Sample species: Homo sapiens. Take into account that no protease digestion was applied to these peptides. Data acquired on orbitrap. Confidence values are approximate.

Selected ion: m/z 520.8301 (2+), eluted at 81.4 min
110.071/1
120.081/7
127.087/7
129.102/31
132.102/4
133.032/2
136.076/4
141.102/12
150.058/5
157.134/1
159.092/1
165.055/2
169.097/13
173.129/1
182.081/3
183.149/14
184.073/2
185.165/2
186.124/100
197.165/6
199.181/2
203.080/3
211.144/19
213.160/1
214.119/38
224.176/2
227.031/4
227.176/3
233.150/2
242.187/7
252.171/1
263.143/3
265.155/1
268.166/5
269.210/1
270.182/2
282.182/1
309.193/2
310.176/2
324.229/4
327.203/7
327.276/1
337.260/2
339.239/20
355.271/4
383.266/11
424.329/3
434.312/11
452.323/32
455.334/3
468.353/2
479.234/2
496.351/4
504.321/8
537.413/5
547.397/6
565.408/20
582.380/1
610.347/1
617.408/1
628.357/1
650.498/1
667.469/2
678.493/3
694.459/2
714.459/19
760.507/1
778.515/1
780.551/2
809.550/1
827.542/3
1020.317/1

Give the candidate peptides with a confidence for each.
NVLPLKLLM [99%]

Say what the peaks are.
ion	m/z
y1	150.06
y2	263.14
y4	504.32
y5	617.41
y6	714.46
y7	827.54
b2	214.12
b3	327.20
b7	778.52
b3-H2O	309.19
b3-NH3	310.18
b7-H2O	760.51
a2	186.12
internal LPL	324.23
internal PLK	339.24
internal LKL	355.27
internal LPLK	452.32
internal LKLL	468.35
internal PLKLL	565.41